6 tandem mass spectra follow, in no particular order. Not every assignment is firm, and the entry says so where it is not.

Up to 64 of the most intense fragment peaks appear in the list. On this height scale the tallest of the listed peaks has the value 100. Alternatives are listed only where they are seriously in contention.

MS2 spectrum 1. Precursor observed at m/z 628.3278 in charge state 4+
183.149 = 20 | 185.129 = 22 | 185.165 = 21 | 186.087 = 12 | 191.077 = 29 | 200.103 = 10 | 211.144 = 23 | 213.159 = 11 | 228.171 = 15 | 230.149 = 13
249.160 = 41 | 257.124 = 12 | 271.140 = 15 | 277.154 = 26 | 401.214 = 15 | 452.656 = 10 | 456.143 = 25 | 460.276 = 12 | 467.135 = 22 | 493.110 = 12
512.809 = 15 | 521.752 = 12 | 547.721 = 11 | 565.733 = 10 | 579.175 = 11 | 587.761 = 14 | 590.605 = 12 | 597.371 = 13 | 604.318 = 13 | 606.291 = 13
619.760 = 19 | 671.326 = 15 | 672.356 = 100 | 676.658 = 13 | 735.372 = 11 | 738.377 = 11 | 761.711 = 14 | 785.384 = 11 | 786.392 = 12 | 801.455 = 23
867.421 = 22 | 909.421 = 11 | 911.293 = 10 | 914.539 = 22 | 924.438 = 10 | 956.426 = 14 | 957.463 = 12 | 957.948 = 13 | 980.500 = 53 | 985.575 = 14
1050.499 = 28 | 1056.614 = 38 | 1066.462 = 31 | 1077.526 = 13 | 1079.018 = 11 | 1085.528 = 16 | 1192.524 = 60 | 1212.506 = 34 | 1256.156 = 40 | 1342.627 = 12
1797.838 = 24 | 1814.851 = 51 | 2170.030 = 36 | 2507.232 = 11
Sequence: KVIAANVDETKW[Trp->Kynurenin]INDHPDEALK, probability 35%
Ions assigned:
183.149 = 20 = ? | 185.129 = 22 = ? | 185.165 = 21 = ? | 186.087 = 12 = ? | 191.077 = 29 = ? | 200.103 = 10 = ? | 211.144 = 23 = b2-NH3 | 213.159 = 11 = ? | 228.171 = 15 = b2 | 230.149 = 13 = ?
249.160 = 41 = ? | 257.124 = 12 = internal AAN | 271.140 = 15 = ? | 277.154 = 26 = ? | 401.214 = 15 = ? | 452.656 = 10 = ? | 456.143 = 25 = ? | 460.276 = 12 = y4 | 467.135 = 22 = ? | 493.110 = 12 = ?
512.809 = 15 = ? | 521.752 = 12 = ? | 547.721 = 11 = ? | 565.733 = 10 = ? | 579.175 = 11 = ? | 587.761 = 14 = ? | 590.605 = 12 = ? | 597.371 = 13 = b6 | 604.318 = 13 = ? | 606.291 = 13 = ?
619.760 = 19 = ? | 671.326 = 15 = y11^2 | 672.356 = 100 = y6 | 676.658 = 13 = y17^3 | 735.372 = 11 = y12^2 | 738.377 = 11 = ? | 761.711 = 14 = y20^3 | 785.384 = 11 = ? | 786.392 = 12 = ? | 801.455 = 23 = ?
867.421 = 22 = ? | 909.421 = 11 = ? | 911.293 = 10 = ? | 914.539 = 22 = ? | 924.438 = 10 = y8 | 956.426 = 14 = ? | 957.463 = 12 = y16^2 | 957.948 = 13 = ? | 980.500 = 53 = ? | 985.575 = 14 = ?
1050.499 = 28 = ? | 1056.614 = 38 = ? | 1066.462 = 31 = ? | 1077.526 = 13 = ? | 1079.018 = 11 = ? | 1085.528 = 16 = y19^2 | 1192.524 = 60 = ? | 1212.506 = 34 = ? | 1256.156 = 40 = ? | 1342.627 = 12 = ?
1797.838 = 24 = y15-NH3 | 1814.851 = 51 = y15 | 2170.030 = 36 = y19 | 2507.232 = 11 = ?

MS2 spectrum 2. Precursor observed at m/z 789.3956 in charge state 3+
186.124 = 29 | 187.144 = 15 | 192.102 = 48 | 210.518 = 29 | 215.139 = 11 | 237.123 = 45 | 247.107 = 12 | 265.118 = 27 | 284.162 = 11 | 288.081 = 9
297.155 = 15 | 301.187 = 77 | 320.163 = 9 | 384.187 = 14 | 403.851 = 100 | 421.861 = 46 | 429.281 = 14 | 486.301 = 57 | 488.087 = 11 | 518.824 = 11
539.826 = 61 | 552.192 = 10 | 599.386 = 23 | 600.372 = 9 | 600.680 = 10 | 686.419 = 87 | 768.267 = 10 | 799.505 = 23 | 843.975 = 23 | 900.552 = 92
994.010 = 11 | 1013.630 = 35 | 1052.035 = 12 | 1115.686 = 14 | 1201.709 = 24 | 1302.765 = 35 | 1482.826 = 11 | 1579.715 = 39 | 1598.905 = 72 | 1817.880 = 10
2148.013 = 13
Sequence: YTDN[Deamidated]GESPAQTSTITISIGKPGK, probability 90%
Protein's organism: Nitrososphaera viennensis
Ions assigned:
186.124 = 29 = y2-H2O | 187.144 = 15 = internal TI-CO | 192.102 = 48 = ? | 210.518 = 29 = ? | 215.139 = 11 = internal TI | 237.123 = 45 = a2 | 247.107 = 12 = b2-H2O | 265.118 = 27 = b2 | 284.162 = 11 = y3-NH3 | 288.081 = 9 = internal DN[Deamidated]G
297.155 = 15 = internal PAQ | 301.187 = 77 = y3 | 320.163 = 9 = ? | 384.187 = 14 = internal SPAQ | 403.851 = 100 = ? | 421.861 = 46 = ? | 429.281 = 14 = y4 | 486.301 = 57 = y5 | 488.087 = 11 = ? | 518.824 = 11 = ?
539.826 = 61 = ? | 552.192 = 10 = b5 | 599.386 = 23 = y6 | 600.372 = 9 = ? | 600.680 = 10 = ? | 686.419 = 87 = y7 | 768.267 = 10 = b7 | 799.505 = 23 = y8 | 843.975 = 23 = ? | 900.552 = 92 = y9
994.010 = 11 = y20^2 | 1013.630 = 35 = y10 | 1052.035 = 12 = ? | 1115.686 = 14 = ? | 1201.709 = 24 = y12 | 1302.765 = 35 = y13 | 1482.826 = 11 = ? | 1579.715 = 39 = ? | 1598.905 = 72 = y16 | 1817.880 = 10 = ?
2148.013 = 13 = ?

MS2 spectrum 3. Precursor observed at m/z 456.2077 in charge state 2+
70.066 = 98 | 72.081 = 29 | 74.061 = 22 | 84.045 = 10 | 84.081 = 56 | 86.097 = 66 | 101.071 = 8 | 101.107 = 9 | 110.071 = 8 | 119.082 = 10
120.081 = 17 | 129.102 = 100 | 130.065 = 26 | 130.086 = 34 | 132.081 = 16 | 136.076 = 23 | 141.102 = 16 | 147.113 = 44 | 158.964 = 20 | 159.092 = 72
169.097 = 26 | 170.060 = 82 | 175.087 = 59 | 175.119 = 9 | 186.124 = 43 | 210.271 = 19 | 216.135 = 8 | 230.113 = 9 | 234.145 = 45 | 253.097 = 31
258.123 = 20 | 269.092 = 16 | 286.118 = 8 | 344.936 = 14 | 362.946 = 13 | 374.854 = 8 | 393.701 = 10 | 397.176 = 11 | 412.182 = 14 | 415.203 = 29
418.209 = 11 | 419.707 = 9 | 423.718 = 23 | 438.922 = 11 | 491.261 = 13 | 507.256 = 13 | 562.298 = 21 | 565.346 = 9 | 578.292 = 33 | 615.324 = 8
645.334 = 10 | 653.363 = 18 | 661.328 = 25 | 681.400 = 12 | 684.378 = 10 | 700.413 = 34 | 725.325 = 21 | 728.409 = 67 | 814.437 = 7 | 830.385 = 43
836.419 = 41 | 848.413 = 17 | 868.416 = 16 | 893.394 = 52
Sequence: WM[Dioxidation]AAWSK, probability 75%
Ions assigned:
70.066 = 98 = ? | 72.081 = 29 = ? | 74.061 = 22 = ? | 84.045 = 10 = ? | 84.081 = 56 = Imm-K-NH3 | 86.097 = 66 = ? | 101.071 = 8 = ? | 101.107 = 9 = Imm-K | 110.071 = 8 = ? | 119.082 = 10 = ?
120.081 = 17 = ? | 129.102 = 100 = y1-H2O | 130.065 = 26 = ? | 130.086 = 34 = y1-NH3 | 132.081 = 16 = ? | 136.076 = 23 = ? | 141.102 = 16 = ? | 147.113 = 44 = y1 | 158.964 = 20 = ? | 159.092 = 72 = Imm-W
169.097 = 26 = ? | 170.060 = 82 = ? | 175.087 = 59 = ? | 175.119 = 9 = ? | 186.124 = 43 = ? | 210.271 = 19 = ? | 216.135 = 8 = y2-H2O | 230.113 = 9 = ? | 234.145 = 45 = y2 | 253.097 = 31 = ?
258.123 = 20 = ? | 269.092 = 16 = ? | 286.118 = 8 = ? | 344.936 = 14 = ? | 362.946 = 13 = ? | 374.854 = 8 = ? | 393.701 = 10 = ? | 397.176 = 11 = ? | 412.182 = 14 = ? | 415.203 = 29 = ?
418.209 = 11 = ? | 419.707 = 9 = ? | 423.718 = 23 = ? | 438.922 = 11 = ? | 491.261 = 13 = y4 | 507.256 = 13 = ? | 562.298 = 21 = y5 | 565.346 = 9 = ? | 578.292 = 33 = ? | 615.324 = 8 = ?
645.334 = 10 = ? | 653.363 = 18 = ? | 661.328 = 25 = ? | 681.400 = 12 = ? | 684.378 = 10 = ? | 700.413 = 34 = ? | 725.325 = 21 = y6 | 728.409 = 67 = ? | 814.437 = 7 = ? | 830.385 = 43 = ?
836.419 = 41 = ? | 848.413 = 17 = ? | 868.416 = 16 = ? | 893.394 = 52 = ?

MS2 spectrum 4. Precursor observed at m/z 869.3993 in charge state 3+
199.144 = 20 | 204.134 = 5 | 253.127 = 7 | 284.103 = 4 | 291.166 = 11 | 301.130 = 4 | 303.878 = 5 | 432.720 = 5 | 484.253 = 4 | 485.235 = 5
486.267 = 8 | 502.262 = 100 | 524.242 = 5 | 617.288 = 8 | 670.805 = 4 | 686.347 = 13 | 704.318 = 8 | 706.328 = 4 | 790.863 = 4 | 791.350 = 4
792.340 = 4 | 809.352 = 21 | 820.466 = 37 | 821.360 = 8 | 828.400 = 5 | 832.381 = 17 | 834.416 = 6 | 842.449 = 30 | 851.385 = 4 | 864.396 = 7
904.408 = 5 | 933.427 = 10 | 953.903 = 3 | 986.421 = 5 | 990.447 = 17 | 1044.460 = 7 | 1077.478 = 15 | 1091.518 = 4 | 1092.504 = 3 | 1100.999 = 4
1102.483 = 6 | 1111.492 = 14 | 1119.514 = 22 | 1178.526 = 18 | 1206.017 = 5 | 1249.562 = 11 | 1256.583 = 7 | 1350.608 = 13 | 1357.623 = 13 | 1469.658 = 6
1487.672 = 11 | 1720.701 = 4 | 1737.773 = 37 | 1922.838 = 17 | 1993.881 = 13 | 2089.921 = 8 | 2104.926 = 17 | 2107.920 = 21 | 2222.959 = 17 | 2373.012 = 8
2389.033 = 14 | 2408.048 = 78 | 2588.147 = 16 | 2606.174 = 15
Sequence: VVWNNADNAIHTATSGTGASDPNSGK with a sodium ion in place of a proton (+21.982 Da); the site is not settled, probability 90%
Protein's organism: Nitrososphaera viennensis
Ions assigned:
199.144 = 20 = b2 | 204.134 = 5 = y2 | 253.127 = 7 = ? | 284.103 = 4 = ? | 291.166 = 11 = y3 | 301.130 = 4 = internal WN | 303.878 = 5 = ? | 432.720 = 5 = ? | 484.253 = 4 = y5-H2O | 485.235 = 5 = y5-NH3
486.267 = 8 = ? | 502.262 = 100 = y5 | 524.242 = 5 = ? | 617.288 = 8 = y6 | 670.805 = 4 = b12-NH3^2 | 686.347 = 13 = ? | 704.318 = 8 = y7 | 706.328 = 4 = b13-NH3^2 | 790.863 = 4 = ? | 791.350 = 4 = ?
792.340 = 4 = ? | 809.352 = 21 = ? | 820.466 = 37 = ? | 821.360 = 8 = b7 | 828.400 = 5 = ? | 832.381 = 17 = y9 | 834.416 = 6 = ? | 842.449 = 30 = ? | 851.385 = 4 = ? | 864.396 = 7 = ?
904.408 = 5 = ? | 933.427 = 10 = y10 | 953.903 = 3 = ? | 986.421 = 5 = ? | 990.447 = 17 = y11 | 1044.460 = 7 = b21-NH3^2 | 1077.478 = 15 = y12 | 1091.518 = 4 = a10 | 1092.504 = 3 = ? | 1100.999 = 4 = ?
1102.483 = 6 = b10-NH3 | 1111.492 = 14 = y23^2 | 1119.514 = 22 = b10 | 1178.526 = 18 = y13 | 1206.017 = 5 = ? | 1249.562 = 11 = y14 | 1256.583 = 7 = b11 | 1350.608 = 13 = y15 | 1357.623 = 13 = b12 | 1469.658 = 6 = y16-H2O
1487.672 = 11 = y16 | 1720.701 = 4 = ? | 1737.773 = 37 = ? | 1922.838 = 17 = y20 | 1993.881 = 13 = y21 | 2089.921 = 8 = y22-H2O | 2104.926 = 17 = b21 | 2107.920 = 21 = y22 | 2222.959 = 17 = ? | 2373.012 = 8 = ?
2389.033 = 14 = ? | 2408.048 = 78 = y24 | 2588.147 = 16 = ? | 2606.174 = 15 = precursor

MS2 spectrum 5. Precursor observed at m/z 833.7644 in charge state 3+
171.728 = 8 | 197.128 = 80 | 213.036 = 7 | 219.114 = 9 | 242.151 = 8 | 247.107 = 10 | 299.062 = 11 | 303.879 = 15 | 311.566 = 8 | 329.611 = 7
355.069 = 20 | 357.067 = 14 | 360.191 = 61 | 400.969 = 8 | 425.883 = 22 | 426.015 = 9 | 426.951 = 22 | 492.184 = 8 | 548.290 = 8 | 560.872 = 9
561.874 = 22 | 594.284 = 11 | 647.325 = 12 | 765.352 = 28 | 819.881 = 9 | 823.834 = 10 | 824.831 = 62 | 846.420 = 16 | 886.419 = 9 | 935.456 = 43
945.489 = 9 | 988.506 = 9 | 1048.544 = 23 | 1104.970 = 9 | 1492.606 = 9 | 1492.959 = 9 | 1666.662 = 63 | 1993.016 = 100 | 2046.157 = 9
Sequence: [Delta:H(2)C(2)]-IGYFPNINHAQAVIGLGNGDFQK, probability 40%
Ions assigned:
171.728 = 8 = ? | 197.128 = 80 = b2 | 213.036 = 7 = ? | 219.114 = 9 = ? | 242.151 = 8 = ? | 247.107 = 10 = ? | 299.062 = 11 = ? | 303.879 = 15 = ? | 311.566 = 8 = ? | 329.611 = 7 = ?
355.069 = 20 = ? | 357.067 = 14 = ? | 360.191 = 61 = b3 | 400.969 = 8 = ? | 425.883 = 22 = ? | 426.015 = 9 = ? | 426.951 = 22 = ? | 492.184 = 8 = ? | 548.290 = 8 = ? | 560.872 = 9 = ?
561.874 = 22 = ? | 594.284 = 11 = y5 | 647.325 = 12 = internal PNINHA | 765.352 = 28 = y7 | 819.881 = 9 = ? | 823.834 = 10 = ? | 824.831 = 62 = ? | 846.420 = 16 = ? | 886.419 = 9 = ? | 935.456 = 43 = y9
945.489 = 9 = b8 | 988.506 = 9 = y19-NH3^2 | 1048.544 = 23 = y10 | 1104.970 = 9 = ? | 1492.606 = 9 = ? | 1492.959 = 9 = ? | 1666.662 = 63 = ? | 1993.016 = 100 = y19 | 2046.157 = 9 = ?

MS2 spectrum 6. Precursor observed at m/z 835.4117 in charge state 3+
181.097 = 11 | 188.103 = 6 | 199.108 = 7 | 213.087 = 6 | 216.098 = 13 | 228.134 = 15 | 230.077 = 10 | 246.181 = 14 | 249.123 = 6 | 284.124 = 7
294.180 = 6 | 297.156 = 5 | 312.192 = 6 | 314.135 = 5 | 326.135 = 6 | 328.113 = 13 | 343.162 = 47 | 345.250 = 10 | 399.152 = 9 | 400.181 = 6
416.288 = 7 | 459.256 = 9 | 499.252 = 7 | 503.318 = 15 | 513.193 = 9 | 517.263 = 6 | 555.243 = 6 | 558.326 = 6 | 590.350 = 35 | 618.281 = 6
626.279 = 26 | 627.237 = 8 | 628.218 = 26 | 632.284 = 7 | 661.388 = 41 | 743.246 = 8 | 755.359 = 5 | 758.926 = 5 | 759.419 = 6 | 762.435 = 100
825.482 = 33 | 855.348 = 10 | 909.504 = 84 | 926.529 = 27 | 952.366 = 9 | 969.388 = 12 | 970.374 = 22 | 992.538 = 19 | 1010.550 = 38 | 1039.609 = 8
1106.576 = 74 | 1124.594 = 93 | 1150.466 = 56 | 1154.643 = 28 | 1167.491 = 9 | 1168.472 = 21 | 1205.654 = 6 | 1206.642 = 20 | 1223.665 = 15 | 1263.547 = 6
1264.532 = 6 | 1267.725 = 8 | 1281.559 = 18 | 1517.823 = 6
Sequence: INDPDANN[Deamidated]DPTLVNTFTASSAVVK, probability 65% / INDPDAN[Deamidated]NDPTLVNTFTASSAVVK, probability 35%
Protein's organism: Nitrososphaera viennensis
Ions assigned (best match):
181.097 = 11 = internal PT-H2O | 188.103 = 6 = internal NT-CO | 199.108 = 7 = internal PT | 213.087 = 6 = internal DP | 216.098 = 13 = internal NT | 228.134 = 15 = b2 | 230.077 = 10 = internal ND | 246.181 = 14 = y2 | 249.123 = 6 = internal TF | 284.124 = 7 = internal PDA
294.180 = 6 = internal PTL-H2O | 297.156 = 5 = ? | 312.192 = 6 = internal PTL | 314.135 = 5 = internal DPT | 326.135 = 6 = b3-NH3 | 328.113 = 13 = internal DPD | 343.162 = 47 = b3 | 345.250 = 10 = y3 | 399.152 = 9 = internal DPDA | 400.181 = 6 = ?
416.288 = 7 = y4 | 459.256 = 9 = ? | 499.252 = 7 = ? | 503.318 = 15 = y5 | 513.193 = 9 = internal PDANN[Deamidated] | 517.263 = 6 = ? | 555.243 = 6 = b5 | 558.326 = 6 = ? | 590.350 = 35 = y6 | 618.281 = 6 = ?
626.279 = 26 = b6 | 627.237 = 8 = ? | 628.218 = 26 = internal PDANN[Deamidated]D | 632.284 = 7 = ? | 661.388 = 41 = y7 | 743.246 = 8 = ? | 755.359 = 5 = ? | 758.926 = 5 = y15-H2O^2 | 759.419 = 6 = y15-NH3^2 | 762.435 = 100 = y8
825.482 = 33 = ? | 855.348 = 10 = b8 | 909.504 = 84 = y9 | 926.529 = 27 = ? | 952.366 = 9 = b9-H2O | 969.388 = 12 = ? | 970.374 = 22 = b9 | 992.538 = 19 = y10-H2O | 1010.550 = 38 = y10 | 1039.609 = 8 = ?
1106.576 = 74 = y11-H2O | 1124.594 = 93 = y11 | 1150.466 = 56 = b11-H2O | 1154.643 = 28 = ? | 1167.491 = 9 = ? | 1168.472 = 21 = b11 | 1205.654 = 6 = y12-H2O | 1206.642 = 20 = y12-NH3 | 1223.665 = 15 = y12 | 1263.547 = 6 = b12-H2O
1264.532 = 6 = b12-NH3 | 1267.725 = 8 = ? | 1281.559 = 18 = b12 | 1517.823 = 6 = y15-NH3

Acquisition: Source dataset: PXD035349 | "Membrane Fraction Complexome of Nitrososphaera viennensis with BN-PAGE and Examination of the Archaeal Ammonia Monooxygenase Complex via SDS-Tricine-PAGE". The sample was obtained from Nitrososphaera viennensis EN76. Digestion: trypsin. Data were collected on Q Exactive HF. Fragments with a clear isotope pattern were recalculated as singly charged ions.